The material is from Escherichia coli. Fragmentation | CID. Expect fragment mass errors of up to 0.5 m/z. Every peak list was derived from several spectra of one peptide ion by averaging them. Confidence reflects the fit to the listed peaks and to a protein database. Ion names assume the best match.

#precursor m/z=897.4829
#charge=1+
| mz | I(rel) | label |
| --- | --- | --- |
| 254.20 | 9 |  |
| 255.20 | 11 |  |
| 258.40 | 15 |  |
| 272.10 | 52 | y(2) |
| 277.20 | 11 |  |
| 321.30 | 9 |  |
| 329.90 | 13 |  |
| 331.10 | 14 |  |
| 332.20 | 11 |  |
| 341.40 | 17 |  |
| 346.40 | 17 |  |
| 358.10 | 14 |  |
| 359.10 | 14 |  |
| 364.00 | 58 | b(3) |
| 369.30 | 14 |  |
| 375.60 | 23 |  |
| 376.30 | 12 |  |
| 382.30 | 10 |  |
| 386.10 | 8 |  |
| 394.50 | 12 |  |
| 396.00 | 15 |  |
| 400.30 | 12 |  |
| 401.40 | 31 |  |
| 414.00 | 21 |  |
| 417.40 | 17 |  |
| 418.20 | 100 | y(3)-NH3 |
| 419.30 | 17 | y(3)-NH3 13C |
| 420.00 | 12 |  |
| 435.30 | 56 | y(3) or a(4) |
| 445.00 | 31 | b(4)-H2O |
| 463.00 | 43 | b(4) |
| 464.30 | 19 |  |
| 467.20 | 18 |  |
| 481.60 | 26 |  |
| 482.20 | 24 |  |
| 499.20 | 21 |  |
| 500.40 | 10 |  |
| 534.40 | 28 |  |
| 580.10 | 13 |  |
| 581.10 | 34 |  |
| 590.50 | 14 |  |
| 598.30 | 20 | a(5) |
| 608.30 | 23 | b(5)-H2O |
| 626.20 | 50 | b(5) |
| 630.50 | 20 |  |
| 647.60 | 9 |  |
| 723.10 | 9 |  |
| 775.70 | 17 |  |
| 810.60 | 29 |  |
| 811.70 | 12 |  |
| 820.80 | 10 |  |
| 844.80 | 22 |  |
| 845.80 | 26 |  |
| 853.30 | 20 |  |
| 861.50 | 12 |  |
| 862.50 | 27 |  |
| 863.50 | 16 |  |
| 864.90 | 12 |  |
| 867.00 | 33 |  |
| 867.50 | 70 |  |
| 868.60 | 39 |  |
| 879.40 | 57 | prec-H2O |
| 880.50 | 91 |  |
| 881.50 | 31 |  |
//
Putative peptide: SYIVYPR, 0.99
Mods: none | Elemental formula: C43H64N10O11 | Theoretical neutral mass: 896.4756 Da | Share of listed intensity explained: 32% | Cleavages seen: 3 of 6 | Source protein: NAD-dependent dihydropyrimidine dehydrogenase subunit PreA (preA, P25889) | Location: 332-338 | Protein's organism: Escherichia coli